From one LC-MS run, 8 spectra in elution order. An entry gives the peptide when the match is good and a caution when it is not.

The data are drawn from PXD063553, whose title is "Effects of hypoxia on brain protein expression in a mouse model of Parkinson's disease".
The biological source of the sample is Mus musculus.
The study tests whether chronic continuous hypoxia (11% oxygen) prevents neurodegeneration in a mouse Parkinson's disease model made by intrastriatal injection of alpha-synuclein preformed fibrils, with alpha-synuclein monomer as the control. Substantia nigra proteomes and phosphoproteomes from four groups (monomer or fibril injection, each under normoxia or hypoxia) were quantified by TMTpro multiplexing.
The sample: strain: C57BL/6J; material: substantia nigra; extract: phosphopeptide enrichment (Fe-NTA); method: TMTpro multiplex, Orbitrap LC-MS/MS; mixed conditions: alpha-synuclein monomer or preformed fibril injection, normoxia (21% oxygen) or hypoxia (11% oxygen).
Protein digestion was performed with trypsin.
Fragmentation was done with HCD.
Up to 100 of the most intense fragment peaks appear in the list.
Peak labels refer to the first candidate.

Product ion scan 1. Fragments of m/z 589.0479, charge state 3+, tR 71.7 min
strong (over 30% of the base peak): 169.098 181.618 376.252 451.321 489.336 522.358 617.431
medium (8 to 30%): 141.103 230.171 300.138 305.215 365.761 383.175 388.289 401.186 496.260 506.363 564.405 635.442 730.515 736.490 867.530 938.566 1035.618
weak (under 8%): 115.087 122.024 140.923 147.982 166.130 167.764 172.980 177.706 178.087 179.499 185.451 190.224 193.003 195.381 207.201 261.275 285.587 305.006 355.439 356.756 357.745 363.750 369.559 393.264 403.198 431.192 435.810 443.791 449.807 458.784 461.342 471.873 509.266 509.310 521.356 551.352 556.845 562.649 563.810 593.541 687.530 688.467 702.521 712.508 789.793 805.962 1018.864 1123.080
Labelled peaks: 451.321 y1 +K[TMTpro] | 522.358 y2 +A | 635.442 y3 +I | 736.490 y4 +T | 867.530 y5 +M | 938.566 y6 +A | 1035.618 y7 +P | 617.431 b3 +ALK[TMTpro] | 730.515 b4 +I | 365.761 b4++ | 449.807 b6++ +PA | 509.310 y7-H2O++ | 712.508 b4-H2O | 356.756 b4-H2O++ | 556.845 b8-H2O++ | 702.521 a4 | 141.103 PA-CO internal | 169.098 PA internal | 300.138 PAM internal | 401.186 PAMT internal | 305.215 tag ion
Top hit: ALK[TMTpro]IPAMTIAK[TMTpro]
How sure: very high, 99%
Other candidates: nothing close

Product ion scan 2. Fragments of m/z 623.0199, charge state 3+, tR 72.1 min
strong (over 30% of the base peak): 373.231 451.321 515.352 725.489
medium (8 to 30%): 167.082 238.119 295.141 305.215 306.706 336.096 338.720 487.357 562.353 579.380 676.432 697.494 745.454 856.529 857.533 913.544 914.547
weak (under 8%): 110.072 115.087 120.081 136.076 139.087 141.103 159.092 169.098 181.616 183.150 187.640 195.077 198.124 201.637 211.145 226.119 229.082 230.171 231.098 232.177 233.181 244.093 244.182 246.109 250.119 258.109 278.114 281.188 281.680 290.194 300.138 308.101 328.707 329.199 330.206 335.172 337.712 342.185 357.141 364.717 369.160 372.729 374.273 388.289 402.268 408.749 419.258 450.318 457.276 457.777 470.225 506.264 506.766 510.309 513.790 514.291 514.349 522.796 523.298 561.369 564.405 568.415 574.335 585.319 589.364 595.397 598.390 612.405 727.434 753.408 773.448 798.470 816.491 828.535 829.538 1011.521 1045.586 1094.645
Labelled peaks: 451.321 y1 +K[TMTpro] | 579.380 y2 +Q | 290.194 y2++ | 676.432 y3 +P | 338.720 y3++ | 1011.521 y6 +PAS[Phospho] | 506.264 y6++ | 402.268 b1 +[TMTpro]-P | 515.352 b2 +I | 612.405 b3 +P | 725.489 b4 +I | 856.529 b5 +M | 561.369 y2-H2O | 562.353 y2-NH3 | 281.680 y2-NH3++ | 330.206 y3-NH3++ | 745.454 y4-H3PO4 | 373.231 y4-H3PO4++ | 816.491 y5-H3PO4 | 408.749 y5-H3PO4++ | 913.544 y6-H3PO4 | 457.276 y6-H3PO4++ | 522.796 y7-H3PO4++ | 374.273 a1 | 487.357 a2 | 697.494 a4 | 828.535 a5 | 141.103 PA-CO internal | 169.098 PA internal | 183.150 IP-CO internal | 198.124 PQ-CO internal | 211.145 IP internal | 226.119 PQ internal | 300.138 MPA internal | 336.096 PAS[Phospho] internal | 342.185 PIM internal | 305.215 tag ion | 457.777 y6-H3PO4++ isotope | 506.766 y6++ isotope | 829.538 a5 isotope | 914.547 y6-H3PO4 isotope
Top hit: [TMTpro]-PIPIMPAS[Phospho]PQK[TMTpro]
How sure: very high, 99%
Other candidates: nothing close

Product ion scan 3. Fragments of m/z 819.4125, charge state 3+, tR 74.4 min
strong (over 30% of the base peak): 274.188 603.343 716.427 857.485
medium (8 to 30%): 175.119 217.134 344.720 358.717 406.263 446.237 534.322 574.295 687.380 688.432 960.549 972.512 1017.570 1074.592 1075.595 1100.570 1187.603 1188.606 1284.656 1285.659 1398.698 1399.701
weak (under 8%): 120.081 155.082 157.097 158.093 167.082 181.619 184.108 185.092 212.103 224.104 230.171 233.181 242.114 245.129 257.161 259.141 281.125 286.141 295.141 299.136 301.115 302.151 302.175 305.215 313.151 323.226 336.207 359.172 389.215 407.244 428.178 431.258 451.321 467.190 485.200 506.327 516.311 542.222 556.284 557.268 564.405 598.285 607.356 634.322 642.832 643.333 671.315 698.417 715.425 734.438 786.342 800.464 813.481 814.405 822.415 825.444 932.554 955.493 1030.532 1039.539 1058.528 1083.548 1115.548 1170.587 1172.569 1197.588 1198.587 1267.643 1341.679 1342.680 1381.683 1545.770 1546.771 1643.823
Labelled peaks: 175.119 y1 +R | 274.188 y2 +V | 389.215 y3 +D | 446.237 y4 +G | 574.295 y5 +Q | 687.380 y6 +L | 800.464 y7 +L | 857.485 y8 +G | 972.512 y9 +N[Deamidated] | 1100.570 y10 +Q | 1187.603 y11 +S | 1284.656 y12 +P | 642.832 y12++ | 1341.679 y13 +G | 1398.698 y14 +G | 1545.770 y15 +F | 406.263 b1 +[TMTpro]-T | 534.322 b2 +Q | 814.405 b4 +S[Phospho]L | 1058.528 b6 +PF | 1115.548 b7 +G | 1172.569 b8 +G | 158.093 y1-NH3 | 257.161 y2-NH3 | 556.284 y5-H2O | 557.268 y5-NH3 | 955.493 y9-NH3 | 1083.548 y10-NH3 | 1170.587 y11-NH3 | 634.322 y12-NH3++ | 1381.683 y14-NH3 | 516.311 b2-H2O | 603.343 b3-H3PO4 | 716.427 b4-H3PO4 | 813.481 b5-H3PO4 | 960.549 b6-H3PO4 | 1017.570 b7-H3PO4 | 1074.592 b8-H3PO4 | 506.327 a2 | 1030.532 a6 | 155.082 GP internal | 157.097 PS-CO internal | 167.082 PS-H2O internal | 185.092 PS internal | 212.103 GGP internal | 217.134 PF-CO internal | 224.104 GPS-H2O internal | 242.114 GPS internal | 245.129 PF internal | 286.141 N[Deamidated]GL internal | 295.141 PSQ-H2O internal | 299.136 GGPS internal | 301.115 QN[Deamidated]G internal | 302.151 PFG internal | 313.151 PSQ internal | 359.172 PFGG internal | 428.178 PSQN[Deamidated] internal | 485.200 PSQN[Deamidated]G internal | 598.285 PSQN[Deamidated]GL internal | 120.081 immonium F | 305.215 tag ion | 643.333 y12++ isotope | 1075.595 b8-H3PO4 isotope | 1188.606 y11 isotope | 1285.659 y12 isotope | 1342.680 y13 isotope | 1399.701 y14 isotope
Top hit: [TMTpro]-TQS[Phospho]LPFGGPSQN[Deamidated]GLLQGDVR
How sure: high, 90%
Other candidates: nothing close

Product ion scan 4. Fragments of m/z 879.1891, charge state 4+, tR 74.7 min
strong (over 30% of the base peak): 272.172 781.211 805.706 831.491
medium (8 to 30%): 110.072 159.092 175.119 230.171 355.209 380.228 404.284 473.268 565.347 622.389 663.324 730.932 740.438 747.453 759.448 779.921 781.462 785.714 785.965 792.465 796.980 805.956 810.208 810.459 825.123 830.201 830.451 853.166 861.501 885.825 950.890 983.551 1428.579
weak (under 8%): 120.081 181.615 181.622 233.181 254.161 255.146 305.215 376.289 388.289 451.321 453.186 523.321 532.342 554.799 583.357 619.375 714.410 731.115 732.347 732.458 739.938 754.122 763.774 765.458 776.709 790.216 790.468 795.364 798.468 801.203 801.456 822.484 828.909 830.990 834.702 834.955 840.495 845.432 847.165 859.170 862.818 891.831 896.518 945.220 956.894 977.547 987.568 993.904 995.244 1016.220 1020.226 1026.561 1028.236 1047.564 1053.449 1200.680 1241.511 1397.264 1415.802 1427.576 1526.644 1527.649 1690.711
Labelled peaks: 175.119 y1 +R | 272.172 y2 +P | 453.186 y3 +T[Phospho] | 663.324 y5 +PL | 404.284 b1 +[TMTpro]-V | 532.342 b2 +Q | 619.375 b3 +S | 732.458 b4 +L | 861.501 b5 +E | 1047.564 b7 +GE | 740.438 b8++ +K[TMTpro] | 796.980 b9++ +L | 763.774 b12+++ +S[Phospho]PK[TMTpro] | 254.161 y2-H2O | 255.146 y2-NH3 | 355.209 y3-H3PO4 | 565.347 y5-H3PO4 | 732.347 y6-H3PO4 | 845.432 y7-H3PO4 | 828.909 y11-H3PO4++ | 831.491 b10-H3PO4++ | 376.289 a1 | 305.215 tag ion
Top hit: [TMTpro]-VQSLEGEK[TMTpro]LS[Phospho]PK[TMTpro]S[Phospho]DIS[Phospho]PLT[Phospho]PR
How sure: very high, 98%
Other candidates: nothing close

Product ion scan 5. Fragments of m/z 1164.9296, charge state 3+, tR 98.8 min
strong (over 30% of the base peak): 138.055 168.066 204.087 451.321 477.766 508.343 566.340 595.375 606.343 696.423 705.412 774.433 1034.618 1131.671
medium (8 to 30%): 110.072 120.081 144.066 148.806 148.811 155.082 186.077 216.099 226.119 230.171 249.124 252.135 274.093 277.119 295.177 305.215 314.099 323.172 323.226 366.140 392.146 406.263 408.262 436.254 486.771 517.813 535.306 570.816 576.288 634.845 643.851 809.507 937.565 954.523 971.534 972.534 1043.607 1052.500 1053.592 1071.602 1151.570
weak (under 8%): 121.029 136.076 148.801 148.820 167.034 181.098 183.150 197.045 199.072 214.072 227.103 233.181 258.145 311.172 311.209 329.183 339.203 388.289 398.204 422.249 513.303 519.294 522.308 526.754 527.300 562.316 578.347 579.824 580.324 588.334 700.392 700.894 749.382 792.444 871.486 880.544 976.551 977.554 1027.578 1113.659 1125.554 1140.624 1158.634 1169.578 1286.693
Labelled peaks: 451.321 y1 +K[TMTpro] | 508.343 y2 +G | 595.375 y3 +S | 696.423 y4 +T | 809.507 y5 +L | 880.544 y6 +A | 937.565 y7 +G | 1034.618 y8 +P | 517.813 y8++ | 1131.671 y9 +P | 566.340 y9++ | 406.263 b1 +[TMTpro]-T | 535.306 b2 +E | 606.343 b3 +A | 705.412 b4 +V | 1169.578 b8 | 1113.659 y9-H2O | 588.334 b3-H2O | 774.433 b5-H3PO4 | 871.486 b6-H3PO4 | 972.534 b7-H3PO4 | 1052.500 b7-H2O | 1071.602 b8-H3PO4 | 1151.570 b8-H2O | 1158.634 b9-H3PO4 | 1286.693 b10-H3PO4 | 578.347 a3 | 155.082 PG internal | 216.099 SQ internal | 226.119 PGA internal | 227.103 EP internal | 249.124 FE-CO internal | 252.135 PPG internal | 258.145 SAV internal | 277.119 FE internal | 311.172 SQL-H2O internal | 323.172 PPGA internal | 329.183 SQL internal | 339.203 PGAL internal | 436.254 PPGAL internal | 120.081 immonium F | 305.215 tag ion
Top hit: [TMTpro]-TEAVS[Phospho]PTVSQLSAVFENSEPPGALTSGK[TMTpro] via the M+1 peak
How sure: moderate, 70%
Other candidates: [TMTpro]-TEAVSPT[Phospho]VSQLSAVFEN[Deamidated]SEPPGALTSGK[TMTpro] (very low, 20%)

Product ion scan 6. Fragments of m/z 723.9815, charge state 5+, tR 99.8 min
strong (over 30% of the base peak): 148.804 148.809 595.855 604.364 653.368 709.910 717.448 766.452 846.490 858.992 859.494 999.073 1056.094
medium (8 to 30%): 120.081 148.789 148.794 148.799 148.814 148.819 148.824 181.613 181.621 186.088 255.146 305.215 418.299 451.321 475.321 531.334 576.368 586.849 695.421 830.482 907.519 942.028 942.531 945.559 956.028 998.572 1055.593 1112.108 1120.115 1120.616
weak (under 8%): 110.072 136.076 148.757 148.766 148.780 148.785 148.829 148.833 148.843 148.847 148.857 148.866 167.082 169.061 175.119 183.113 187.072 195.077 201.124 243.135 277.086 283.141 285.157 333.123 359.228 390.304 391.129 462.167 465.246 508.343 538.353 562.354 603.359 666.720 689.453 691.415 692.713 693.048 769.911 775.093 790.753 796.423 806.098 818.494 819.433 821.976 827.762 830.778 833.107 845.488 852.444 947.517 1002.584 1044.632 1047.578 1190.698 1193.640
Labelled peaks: 175.119 y1 +R | 695.421 y6 | 531.334 y9++ +PIR | 1190.698 y10 +E | 595.855 y10++ | 653.368 y11++ +D | 709.910 y12++ +I | 766.452 y13++ +I | 830.482 y14++ +Q | 858.992 y15++ +G | 907.519 y16++ +P | 418.299 b1 +[TMTpro]-I | 475.321 b2 +G | 604.364 b3 +E | 717.448 b4 +L | 846.490 b5 +E | 945.559 b6 +V | 1002.584 b7 +G | 255.146 y2-NH3 | 1044.632 y9-NH3 | 586.849 y10-H2O++ | 821.976 y14-NH3++ | 942.028 y17-H3PO4++ | 998.572 y18-H3PO4++ | 1055.593 y19-H3PO4++ | 1120.115 y20-H3PO4++ | 1193.640 y21-H3PO4++ | 390.304 a1 | 576.368 a3 | 689.453 a4 | 818.494 a5 | 169.061 GE-H2O internal | 186.088 GQ internal | 187.072 GE internal | 243.135 EL internal | 277.086 M[Oxidation]E internal | 283.141 PGQ internal | 285.157 VGQ internal | 333.123 GQM[Oxidation] internal | 391.129 M[Oxidation]EN internal | 462.167 GQM[Oxidation]E internal | 305.215 tag ion | 859.494 y15++ isotope | 942.531 y17-H3PO4++ isotope | 999.073 y18-H3PO4++ isotope | 1056.094 y19-H3PO4++ isotope | 1120.616 y20-H3PO4++ isotope
Top hit: [TMTpro]-IGELEVGQM[Oxidation]ENIS[Phospho]PGQIIDEPIRPVNIPR via the M+2 peak
How sure: very high, 99%
Other candidates: nothing close

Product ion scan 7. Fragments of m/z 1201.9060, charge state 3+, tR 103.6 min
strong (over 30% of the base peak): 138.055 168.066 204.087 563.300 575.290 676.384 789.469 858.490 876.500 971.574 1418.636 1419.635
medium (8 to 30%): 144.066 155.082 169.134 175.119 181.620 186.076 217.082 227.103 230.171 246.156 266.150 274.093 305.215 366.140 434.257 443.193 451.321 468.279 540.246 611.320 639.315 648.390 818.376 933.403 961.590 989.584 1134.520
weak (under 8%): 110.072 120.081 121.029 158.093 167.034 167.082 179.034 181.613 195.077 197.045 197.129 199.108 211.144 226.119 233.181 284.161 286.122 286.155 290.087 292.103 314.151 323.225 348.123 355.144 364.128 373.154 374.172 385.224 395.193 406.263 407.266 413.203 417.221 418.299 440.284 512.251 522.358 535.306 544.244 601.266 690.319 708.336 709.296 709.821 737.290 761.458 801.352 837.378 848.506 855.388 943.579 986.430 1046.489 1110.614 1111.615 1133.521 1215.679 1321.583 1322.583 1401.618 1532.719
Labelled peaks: 175.119 y1 +R | 246.156 y2 +A | 417.221 y4 +GN | 575.290 y6 +GT | 690.319 y7 +N[Deamidated] | 818.376 y8 +Q | 933.403 y9 +D | 1046.489 y10 +L | 1133.521 y11 +S | 1321.583 y13 +GM | 1418.636 y14 +P | 709.821 y14++ | 434.257 b1 +[TMTpro]-E | 563.300 b2 +E | 676.384 b3 +L | 789.469 b4 +I | 876.500 b5 +S | 989.584 b6 +I | 1215.679 b8 +PE | 158.093 y1-NH3 | 801.352 y8-NH3 | 1401.618 y14-NH3 | 858.490 b5-H2O | 971.574 b6-H2O | 406.263 a1 | 535.306 a2 | 648.390 a3 | 848.506 a5 | 961.590 a6 | 155.082 PG internal | 169.134 PV-CO internal | 197.129 PV internal | 199.108 PE-CO internal | 211.144 IP internal | 217.082 SE internal | 227.103 PE internal | 266.150 PVS-H2O internal | 284.161 PVS internal | 286.122 PGM internal | 348.123 SEM internal | 364.128 S[Phospho]PV internal | 373.154 PGMS internal | 374.172 PEF internal | 413.203 PVSE internal | 544.244 PVSEM internal | 601.266 PGMSLD internal | 737.290 PEFS[Phospho]PV internal | 120.081 immonium F | 305.215 tag ion | 1134.520 y11 isotope | 1322.583 y13 isotope | 1419.635 y14 isotope
Top hit: [TMTpro]-EELISIPEFS[Phospho]PVSEMIPGMSLDQN[Deamidated]GTGNAR
How sure: high, 90%
Other candidates: nothing close

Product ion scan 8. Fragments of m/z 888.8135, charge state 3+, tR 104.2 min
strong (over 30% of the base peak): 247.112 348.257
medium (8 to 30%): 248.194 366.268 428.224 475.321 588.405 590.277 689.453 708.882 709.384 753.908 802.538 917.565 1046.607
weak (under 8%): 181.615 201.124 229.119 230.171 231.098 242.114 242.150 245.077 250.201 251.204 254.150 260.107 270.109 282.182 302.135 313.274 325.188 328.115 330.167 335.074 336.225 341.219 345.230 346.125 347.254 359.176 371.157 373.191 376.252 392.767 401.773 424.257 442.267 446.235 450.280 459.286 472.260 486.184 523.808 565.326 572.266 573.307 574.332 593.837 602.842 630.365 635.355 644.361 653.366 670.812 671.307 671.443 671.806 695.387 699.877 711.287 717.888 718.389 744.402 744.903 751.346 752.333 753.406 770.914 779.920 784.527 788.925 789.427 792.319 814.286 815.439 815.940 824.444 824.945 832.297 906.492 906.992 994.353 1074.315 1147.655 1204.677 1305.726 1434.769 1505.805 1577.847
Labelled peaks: 247.112 y2 +PM | 376.252 b1 +[TMTpro]-A | 475.321 b2 +V | 588.405 b3 +L | 689.453 b4 +T | 802.538 b5 +I | 917.565 b6 +D | 1046.607 b7 +E | 1147.655 b8 +T | 1204.677 b9 +G | 1305.726 b10 +T | 1434.769 b11 +E | 1505.805 b12 +A | 671.443 b4-H2O | 784.527 b5-H2O | 348.257 a1 | 201.124 VT internal | 229.119 ID internal | 231.098 ET internal | 242.150 LQ internal | 245.077 DE internal | 260.107 QM internal | 302.135 TEA internal | 328.115 DET-H2O internal | 330.167 TID internal | 341.219 VLQ internal | 346.125 DET internal | 359.176 QMV internal | 373.191 LQM internal | 442.267 TVLQ internal | 472.260 VLQM internal
Top hit: [TMTpro]-AVLTIDETGTEAAAVTVLQMVPM
How sure: very high, 99%
Other candidates: nothing close